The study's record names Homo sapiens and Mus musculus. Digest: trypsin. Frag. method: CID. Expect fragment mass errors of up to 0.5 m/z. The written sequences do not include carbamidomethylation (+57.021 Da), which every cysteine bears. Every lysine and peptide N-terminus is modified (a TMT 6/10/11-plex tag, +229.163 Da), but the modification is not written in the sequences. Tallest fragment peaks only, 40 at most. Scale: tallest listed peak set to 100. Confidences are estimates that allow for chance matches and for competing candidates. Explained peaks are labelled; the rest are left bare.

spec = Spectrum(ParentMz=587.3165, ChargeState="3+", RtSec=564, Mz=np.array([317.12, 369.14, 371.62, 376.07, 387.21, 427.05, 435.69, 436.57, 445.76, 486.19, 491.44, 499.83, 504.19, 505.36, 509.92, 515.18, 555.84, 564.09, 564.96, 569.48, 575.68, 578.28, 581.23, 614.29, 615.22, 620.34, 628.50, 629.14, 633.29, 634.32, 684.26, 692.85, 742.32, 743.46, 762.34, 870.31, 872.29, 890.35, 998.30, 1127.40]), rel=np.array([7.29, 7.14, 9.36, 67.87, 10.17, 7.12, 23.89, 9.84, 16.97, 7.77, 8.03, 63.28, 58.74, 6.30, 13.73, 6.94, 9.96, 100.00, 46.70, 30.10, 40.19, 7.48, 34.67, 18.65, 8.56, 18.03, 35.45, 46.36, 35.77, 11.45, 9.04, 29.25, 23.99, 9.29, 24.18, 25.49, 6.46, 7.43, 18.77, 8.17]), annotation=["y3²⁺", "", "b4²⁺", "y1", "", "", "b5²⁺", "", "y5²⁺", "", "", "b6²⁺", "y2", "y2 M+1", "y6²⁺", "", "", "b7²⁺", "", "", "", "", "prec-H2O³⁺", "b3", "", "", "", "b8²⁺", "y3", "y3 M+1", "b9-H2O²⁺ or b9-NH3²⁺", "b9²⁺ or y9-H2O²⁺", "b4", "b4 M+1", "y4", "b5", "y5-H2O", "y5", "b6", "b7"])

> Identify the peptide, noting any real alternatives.
QQQQQQEEQK
ID confidence: 0.99
Next best: nothing close

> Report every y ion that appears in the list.
y1, y2, y3, y4, y5 and y6.